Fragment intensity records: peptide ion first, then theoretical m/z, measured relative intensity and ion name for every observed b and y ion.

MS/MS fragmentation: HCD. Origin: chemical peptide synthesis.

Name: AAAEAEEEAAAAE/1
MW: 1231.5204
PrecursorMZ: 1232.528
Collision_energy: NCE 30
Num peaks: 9
143.08 9 b2
214.12 19 b3
343.16 49 b4
414.20 40 b5
543.24 61 b6
672.28 73 b7
801.33 94 b8
872.36 100 b9
943.40 47 b10

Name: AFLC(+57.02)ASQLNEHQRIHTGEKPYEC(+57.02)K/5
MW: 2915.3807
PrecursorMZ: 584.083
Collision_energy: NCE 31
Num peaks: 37
147.11 17 y1
219.11 100 b2
307.14 60 y2
332.20 14 b3
348.65 26 y5++
412.70 3 y6++
436.19 8 y3
492.23 4 b4
549.28 8 y13+++
556.26 13 y9++
594.96 15 y14+++
599.25 9 y4
624.79 4 y10++
637.98 7 y15+++
650.30 2 b6
655.32 2 b17+++
675.99 29 y16+++
681.33 5 y11++
696.30 47 y5
713.68 43 y17+++
756.37 18 y18+++
759.38 8 y12++
778.38 5 b13++
785.38 82 y19+++
809.06 71 y20+++
823.41 9 y13++
824.40 12 y6
862.40 36 y21+++
891.94 13 y14++
953.44 3 y7
956.46 4 y15++
1010.46 9 y8
1013.48 12 y16++
1070.02 9 y17++
1111.51 9 y9
1177.57 5 y19++
1248.57 2 y10

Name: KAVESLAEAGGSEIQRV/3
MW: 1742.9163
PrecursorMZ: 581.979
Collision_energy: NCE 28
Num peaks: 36
118.09 5 y1
258.17 4 y4++
274.19 28 y2
299.21 6 b3
314.69 4 b6++
322.69 3 y5++
350.21 15 b7++
366.21 8 y6++
394.72 5 y7++
402.25 46 y3
414.73 35 b8++
423.23 10 y8++
428.25 8 b4
450.25 24 b9++
458.75 15 y9++
478.76 14 b10++
507.27 8 b11++
515.33 65 y4
523.27 4 y10++
550.78 6 b12++
615.30 4 b13++
628.37 45 b6
644.37 38 y5
699.40 57 b7
731.40 26 y6
788.43 45 y7
813.93 5 b16++
828.45 100 b8
845.45 93 y8
899.48 29 b9
916.48 27 y9
956.50 12 b10
1013.53 11 b11
1045.53 6 y10
1100.56 3 b12
1229.60 5 b13

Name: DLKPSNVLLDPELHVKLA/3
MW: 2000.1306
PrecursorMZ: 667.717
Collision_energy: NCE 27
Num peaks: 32
203.14 15 y2
229.12 13 b2
284.18 4 y5++
331.23 16 y3
340.73 4 y6++
357.21 5 b3
377.71 13 b7++
430.30 7 y4
434.25 16 b8++
453.77 100 y8++
454.27 29 b4
490.79 4 b9++
511.29 24 y9++
548.31 5 b10++
567.36 9 y5
567.83 9 y10++
624.37 11 y11++
655.34 22 b6
661.35 5 b12++
680.45 5 y6
754.41 44 b7
786.43 9 b14++
822.97 60 y15++
835.96 11 b15++
867.49 31 b8
887.02 9 y16++
900.01 11 b16++
906.54 42 y8
980.58 7 b9
1021.57 24 y9
1095.60 24 b10
1134.65 16 y10

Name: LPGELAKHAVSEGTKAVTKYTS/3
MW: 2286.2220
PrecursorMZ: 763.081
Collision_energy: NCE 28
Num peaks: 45
106.05 6 y1
207.10 81 y2
211.14 50 b2
268.17 12 b3
300.16 6 y5++
370.16 44 y3
397.21 69 b4
449.26 19 y8++
459.26 19 b9++
498.26 31 y4
508.80 75 b10++
510.29 19 b5
528.29 37 y10++
552.31 19 b11++
581.33 19 b6
592.81 12 y11++
599.30 37 y5
616.84 44 b12++
636.33 31 y12++
645.35 31 b13++
685.86 12 y13++
695.87 37 b14++
698.37 25 y6
709.42 37 b7
721.38 25 y14++
759.92 69 b15++
769.41 50 y7
789.91 87 y15++
795.44 44 b16++
844.97 56 b17++
853.96 31 y16++
889.48 62 y17++
895.49 31 b18++
897.50 12 y8
917.52 19 b9
946.02 50 y18++
959.54 81 b19++
1010.54 12 y19++
1016.59 12 b10
1039.05 100 y20++
1041.07 56 b20++
1055.57 19 y10
1087.58 37 y21++
1232.66 12 b12
1271.65 19 y12

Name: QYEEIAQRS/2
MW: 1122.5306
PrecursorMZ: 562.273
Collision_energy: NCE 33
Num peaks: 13
106.05 3 y1
262.15 11 y2
287.67 2 y5++
292.13 9 b2
390.21 23 y3
421.17 5 b3
461.25 100 y4
509.75 13 b8++
550.21 3 b4
574.33 53 y5
703.37 53 y6
832.42 79 y7
995.48 12 y8